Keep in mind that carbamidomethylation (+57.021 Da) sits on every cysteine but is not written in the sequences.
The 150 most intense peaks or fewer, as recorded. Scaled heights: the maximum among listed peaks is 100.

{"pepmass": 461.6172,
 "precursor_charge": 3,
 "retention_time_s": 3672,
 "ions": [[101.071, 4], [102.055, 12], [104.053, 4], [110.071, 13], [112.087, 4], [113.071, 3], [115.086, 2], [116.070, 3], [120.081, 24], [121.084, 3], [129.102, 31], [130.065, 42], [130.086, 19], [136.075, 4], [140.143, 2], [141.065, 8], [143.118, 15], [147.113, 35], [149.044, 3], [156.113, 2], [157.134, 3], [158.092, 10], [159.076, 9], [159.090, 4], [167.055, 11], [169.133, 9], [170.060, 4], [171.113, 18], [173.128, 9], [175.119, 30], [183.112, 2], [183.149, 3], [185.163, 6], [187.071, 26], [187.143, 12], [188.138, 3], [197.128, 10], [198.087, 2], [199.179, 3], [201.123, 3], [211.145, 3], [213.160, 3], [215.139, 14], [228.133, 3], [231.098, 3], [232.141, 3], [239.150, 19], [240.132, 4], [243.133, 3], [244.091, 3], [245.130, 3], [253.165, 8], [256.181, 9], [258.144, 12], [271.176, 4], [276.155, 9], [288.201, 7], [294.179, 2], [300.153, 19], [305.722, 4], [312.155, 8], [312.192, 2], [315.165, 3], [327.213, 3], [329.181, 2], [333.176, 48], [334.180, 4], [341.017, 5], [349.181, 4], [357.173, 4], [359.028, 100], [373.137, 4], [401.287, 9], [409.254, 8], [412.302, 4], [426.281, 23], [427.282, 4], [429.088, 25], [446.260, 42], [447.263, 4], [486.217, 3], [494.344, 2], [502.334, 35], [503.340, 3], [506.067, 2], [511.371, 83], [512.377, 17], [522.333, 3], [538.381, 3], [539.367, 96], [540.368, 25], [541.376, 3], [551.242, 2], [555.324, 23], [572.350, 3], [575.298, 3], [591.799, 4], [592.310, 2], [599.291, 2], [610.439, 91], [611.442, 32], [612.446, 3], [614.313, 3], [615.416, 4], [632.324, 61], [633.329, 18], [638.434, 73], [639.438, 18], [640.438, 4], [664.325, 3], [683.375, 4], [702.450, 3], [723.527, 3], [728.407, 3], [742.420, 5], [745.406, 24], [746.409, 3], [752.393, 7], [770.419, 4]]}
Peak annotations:
102.055	imm. E
112.087	imm. R-17
120.081	b2-17^2+
129.102	y1-18
130.086	y1-17
147.113	y1
239.150	b2-17
258.144	y2-18
276.155	y2
300.153	int(IGE)
315.165	y3-18
327.213	int(RLG)
333.176	y3
334.180	y3 isotope
357.173	int(GEIG)
409.254	b4-17
426.281	b4
427.282	b4 isotope
446.260	y4
447.263	y4 isotope
511.371	a5
512.377	a5 isotope
522.333	b5-17
539.367	b5
540.368	b5 isotope
541.376	b5 2nd isotope
575.298	y5
610.439	a6
611.442	a6 isotope
612.446	a6 2nd isotope
614.313	y6-18
632.324	y6
633.329	y6 isotope
638.434	b6
639.438	b6 isotope
640.438	b6 2nd isotope
745.406	y7
746.409	y7 isotope
Peptide candidates:
1. VRLGLVIGEIGEK | 99%
PTMs: none; Bonds covered: 9 of 12; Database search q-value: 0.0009; Precursor neutral mass: 1381.830 Da; Order not fixed by the main ion series: V1-G4

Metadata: Organism(s): Hyphomicrobium sp. MC8b. The sample: strain: MC8b; material: cells; medium: mineral minimal medium; time: exponential phase; genome: PRJEB40967. Protease: trypsin. Run on Q Exactive HF.